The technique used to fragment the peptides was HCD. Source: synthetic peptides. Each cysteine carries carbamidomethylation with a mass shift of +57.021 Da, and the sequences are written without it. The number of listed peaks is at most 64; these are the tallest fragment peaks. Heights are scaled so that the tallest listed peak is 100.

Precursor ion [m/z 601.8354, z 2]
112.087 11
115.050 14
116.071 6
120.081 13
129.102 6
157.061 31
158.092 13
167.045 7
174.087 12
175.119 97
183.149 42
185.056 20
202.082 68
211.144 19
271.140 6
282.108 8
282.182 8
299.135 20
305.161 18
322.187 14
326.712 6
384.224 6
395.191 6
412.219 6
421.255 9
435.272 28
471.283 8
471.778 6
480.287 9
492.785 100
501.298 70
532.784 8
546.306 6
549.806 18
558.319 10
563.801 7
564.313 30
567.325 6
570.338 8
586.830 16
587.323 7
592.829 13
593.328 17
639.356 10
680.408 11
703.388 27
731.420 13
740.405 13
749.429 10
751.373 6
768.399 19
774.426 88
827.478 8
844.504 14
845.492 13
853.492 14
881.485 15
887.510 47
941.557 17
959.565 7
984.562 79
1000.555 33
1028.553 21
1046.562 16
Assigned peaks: imm. R-NH3 (112.087), imm. F (120.081), y1-NH3 (158.092), a2 (174.087), y1 (175.119), int PL-CO (183.149), b2-NH3 (185.056), b2 (202.082), int PL (211.144), a3 (271.140), b3-NH3 (282.108), int PLA (282.182), b3 (299.135), y2-NH3 (305.161), y2 (322.187), a4 (384.224), b4-NH3 (395.191), b4 (412.219), y3 (435.272), y8-NH3²⁺ (492.785), y8²⁺ (501.298), y4-H2O (546.306), y9-NH3²⁺ (549.806), y9²⁺ (558.319), y4 (564.313), int PLARE (567.325), precursor-H2O²⁺ (592.829), precursor-NH3²⁺ (593.328), b6 (639.356), int PLAREI (680.408), y5-NH3 (703.388), a7 (740.405), b7-NH3 (751.373), b7 (768.399), y6-NH3 (774.426), a8 (853.492), b8 (881.485), y7-NH3 (887.510), y8-NH3 (984.562), a9 (1000.555), b9 (1028.553)
Sequence: SNPLAREIFR
Conf.: 99%
Modified residues: none
Molecular formula: C53H87N17O15
Precursor error: -0.4 ppm
Share of listed intensity explained: 81%
Measured neutral mass: 1201.656 Da
Order not fixed by the main ion series: A5-R6